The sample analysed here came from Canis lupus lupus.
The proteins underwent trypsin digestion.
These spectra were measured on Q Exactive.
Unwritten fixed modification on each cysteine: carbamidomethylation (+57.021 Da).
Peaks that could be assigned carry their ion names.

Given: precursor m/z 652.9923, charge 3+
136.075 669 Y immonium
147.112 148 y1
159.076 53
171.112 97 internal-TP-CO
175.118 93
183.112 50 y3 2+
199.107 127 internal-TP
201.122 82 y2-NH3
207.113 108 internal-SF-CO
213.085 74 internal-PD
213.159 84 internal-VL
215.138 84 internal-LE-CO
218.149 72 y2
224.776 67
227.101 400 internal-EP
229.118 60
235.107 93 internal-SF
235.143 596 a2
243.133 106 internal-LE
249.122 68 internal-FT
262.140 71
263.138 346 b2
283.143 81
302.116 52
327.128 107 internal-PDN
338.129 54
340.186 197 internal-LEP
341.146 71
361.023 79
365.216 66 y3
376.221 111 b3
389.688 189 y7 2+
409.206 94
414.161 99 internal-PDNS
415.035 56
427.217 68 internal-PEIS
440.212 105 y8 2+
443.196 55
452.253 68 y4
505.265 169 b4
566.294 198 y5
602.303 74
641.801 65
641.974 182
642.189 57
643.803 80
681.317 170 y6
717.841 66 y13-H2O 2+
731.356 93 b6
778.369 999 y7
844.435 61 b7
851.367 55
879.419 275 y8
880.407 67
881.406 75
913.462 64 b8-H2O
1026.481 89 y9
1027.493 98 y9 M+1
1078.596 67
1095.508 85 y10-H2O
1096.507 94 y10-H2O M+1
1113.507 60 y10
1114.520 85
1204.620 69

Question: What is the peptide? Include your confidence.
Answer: YVLEPEISFTPDNSFAK
Confidence: 0.99
Other contenders: n/a

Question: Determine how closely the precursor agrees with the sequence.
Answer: Taking 652.9912 as the calculated m/z, the error equals +1.7 ppm.

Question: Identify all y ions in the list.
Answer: y1, y2, y3, y4, y5, y6, y7, y8, y9 and y10.